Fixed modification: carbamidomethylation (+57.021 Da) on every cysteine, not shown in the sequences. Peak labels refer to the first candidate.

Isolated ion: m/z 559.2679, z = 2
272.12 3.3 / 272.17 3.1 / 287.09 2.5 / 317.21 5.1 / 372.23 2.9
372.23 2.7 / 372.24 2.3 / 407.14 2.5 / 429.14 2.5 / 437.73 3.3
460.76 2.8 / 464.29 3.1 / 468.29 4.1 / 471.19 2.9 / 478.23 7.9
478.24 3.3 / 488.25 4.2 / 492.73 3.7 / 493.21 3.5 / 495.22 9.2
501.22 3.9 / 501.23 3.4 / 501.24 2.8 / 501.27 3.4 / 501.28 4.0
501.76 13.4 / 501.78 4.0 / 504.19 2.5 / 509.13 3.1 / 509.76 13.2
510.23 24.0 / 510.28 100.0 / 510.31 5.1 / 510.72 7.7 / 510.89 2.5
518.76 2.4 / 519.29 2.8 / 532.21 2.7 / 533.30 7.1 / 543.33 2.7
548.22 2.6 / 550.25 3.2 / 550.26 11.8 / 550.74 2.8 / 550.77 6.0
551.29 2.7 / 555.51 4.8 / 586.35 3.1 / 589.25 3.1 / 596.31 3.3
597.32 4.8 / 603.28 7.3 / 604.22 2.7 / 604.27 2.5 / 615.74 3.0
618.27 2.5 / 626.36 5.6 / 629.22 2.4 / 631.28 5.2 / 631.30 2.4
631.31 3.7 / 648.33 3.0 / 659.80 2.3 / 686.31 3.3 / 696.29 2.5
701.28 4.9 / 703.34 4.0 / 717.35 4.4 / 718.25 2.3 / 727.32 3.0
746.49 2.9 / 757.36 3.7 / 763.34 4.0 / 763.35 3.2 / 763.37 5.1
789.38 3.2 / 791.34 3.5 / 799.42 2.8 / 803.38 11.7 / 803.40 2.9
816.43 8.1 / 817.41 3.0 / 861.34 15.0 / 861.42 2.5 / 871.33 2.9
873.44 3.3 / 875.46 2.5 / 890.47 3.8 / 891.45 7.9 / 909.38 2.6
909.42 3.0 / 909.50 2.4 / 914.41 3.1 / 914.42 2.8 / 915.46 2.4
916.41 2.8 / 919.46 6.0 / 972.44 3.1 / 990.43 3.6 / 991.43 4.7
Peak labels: y_3 (317.21), y_4 (464.29), y_5 (631.28), y_7 (861.34), y_8++ (495.22), b_3 (372.23), b_7 (914.41), y_5-H3PO4 (533.30), y_6-H3PO4 (648.33), y_7-H3PO4 (763.37), y_8-H3PO4 (891.45), b_6-H3PO4 (703.34), b_7-H3PO4 (816.43), b_8-H3PO4 (873.44), p-H3PO4++ (510.28), p-H2O++ (550.26)
Peptide candidates: {"KKDDS(ph)FLGK": 0.99}
Modified residues: phosphorylation on S5 | Elemental formula: C46H77N12O18P | Calculated monoisotopic mass: 1116.5216 Da | Mass error: -0.4 ppm | Matched intensity: 37% | Bonds covered: 7 of 8 | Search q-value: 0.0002 | Protein: Alpha-parvin (PARVA, Q9NVD7) | Location: 24-32 | Precursor neutral mass: 1116.521 Da | Order not shown by the fragments: G8-K9

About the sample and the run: The biological material was derived from Homo sapiens. Sample conditions: strain: HEK293T; material: cell lysate; extract: TiO2 phosphopeptide enrichment; genotype: GFP only (control). Cleaved with trypsin.